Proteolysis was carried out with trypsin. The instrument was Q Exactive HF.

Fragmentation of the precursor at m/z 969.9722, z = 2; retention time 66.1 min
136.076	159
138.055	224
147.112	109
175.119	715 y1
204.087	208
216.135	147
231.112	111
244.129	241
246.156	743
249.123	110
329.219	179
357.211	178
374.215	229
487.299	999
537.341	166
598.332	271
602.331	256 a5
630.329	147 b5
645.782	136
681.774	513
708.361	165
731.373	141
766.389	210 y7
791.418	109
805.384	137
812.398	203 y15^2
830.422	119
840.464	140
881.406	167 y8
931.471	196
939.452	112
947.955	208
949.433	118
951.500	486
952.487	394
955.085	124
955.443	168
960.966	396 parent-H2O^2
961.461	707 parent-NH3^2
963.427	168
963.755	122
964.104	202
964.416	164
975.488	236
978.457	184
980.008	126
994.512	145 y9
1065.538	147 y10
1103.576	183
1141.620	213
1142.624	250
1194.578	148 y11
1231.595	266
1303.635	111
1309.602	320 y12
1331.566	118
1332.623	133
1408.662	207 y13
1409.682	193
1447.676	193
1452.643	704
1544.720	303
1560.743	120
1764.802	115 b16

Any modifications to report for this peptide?
No, nothing to report.

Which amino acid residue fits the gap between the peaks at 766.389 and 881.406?
It works out to 115.017, which fits aspartate (D) (residue mass 115.027).

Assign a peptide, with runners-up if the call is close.
1) WESKVDEALDFATSQGR (strong)

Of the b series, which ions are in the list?
b5 and b16.

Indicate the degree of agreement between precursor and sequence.
The deviation from the calculated m/z of 969.9632 is +9.2 ppm.